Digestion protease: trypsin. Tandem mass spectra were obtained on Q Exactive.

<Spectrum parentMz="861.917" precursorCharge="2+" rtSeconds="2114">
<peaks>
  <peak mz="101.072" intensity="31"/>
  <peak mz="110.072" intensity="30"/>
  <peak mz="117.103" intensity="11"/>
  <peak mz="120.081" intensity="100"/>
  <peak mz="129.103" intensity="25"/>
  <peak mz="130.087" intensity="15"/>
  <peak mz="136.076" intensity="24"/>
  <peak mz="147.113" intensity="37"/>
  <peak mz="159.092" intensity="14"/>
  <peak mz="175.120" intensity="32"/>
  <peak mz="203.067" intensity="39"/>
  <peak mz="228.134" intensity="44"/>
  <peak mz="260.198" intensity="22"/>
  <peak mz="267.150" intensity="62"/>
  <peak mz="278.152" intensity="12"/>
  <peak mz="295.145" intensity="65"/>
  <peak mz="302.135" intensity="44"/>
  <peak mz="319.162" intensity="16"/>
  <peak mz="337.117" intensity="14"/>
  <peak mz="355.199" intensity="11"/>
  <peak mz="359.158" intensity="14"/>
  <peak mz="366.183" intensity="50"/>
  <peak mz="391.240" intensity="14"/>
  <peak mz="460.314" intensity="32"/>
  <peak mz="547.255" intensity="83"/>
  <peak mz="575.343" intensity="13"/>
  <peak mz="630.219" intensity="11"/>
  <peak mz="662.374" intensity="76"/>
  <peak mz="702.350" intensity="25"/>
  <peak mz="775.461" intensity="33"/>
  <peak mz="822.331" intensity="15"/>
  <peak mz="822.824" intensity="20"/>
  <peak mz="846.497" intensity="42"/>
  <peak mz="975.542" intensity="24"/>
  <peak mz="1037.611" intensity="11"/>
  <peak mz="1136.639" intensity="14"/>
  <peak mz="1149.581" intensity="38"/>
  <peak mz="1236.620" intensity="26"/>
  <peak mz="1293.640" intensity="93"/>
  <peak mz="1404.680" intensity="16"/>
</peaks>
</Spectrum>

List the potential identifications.
SDVQGSC(pam)EAISDSLLK
Reliability: 0.99

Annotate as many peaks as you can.
y12 = 1293.64, y6 = 662.37, b3 = 302.14, internal VQ = 228.13, y8 = 846.50, b2 = 203.07, y10 = 1149.58, y1 = 147.11, y7 = 775.46, y4 = 460.31, imm(Q) = 101.07, y11 = 1236.62, y1-H2O = 129.10, y13-H2O++ = 702.35, y9 = 975.54, y2 = 260.20, y13-NH3 = 1404.68, y1-NH3 = 130.09, y5 = 575.34

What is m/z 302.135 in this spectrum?
m/z 302.135 is labelled b3, which refers to the first 3 residues (SDV), charge 1+.

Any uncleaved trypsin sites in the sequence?
There are none.

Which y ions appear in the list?
y1, y2, y4, y5, y6, y7, y8, y9, y10, y11 and y12.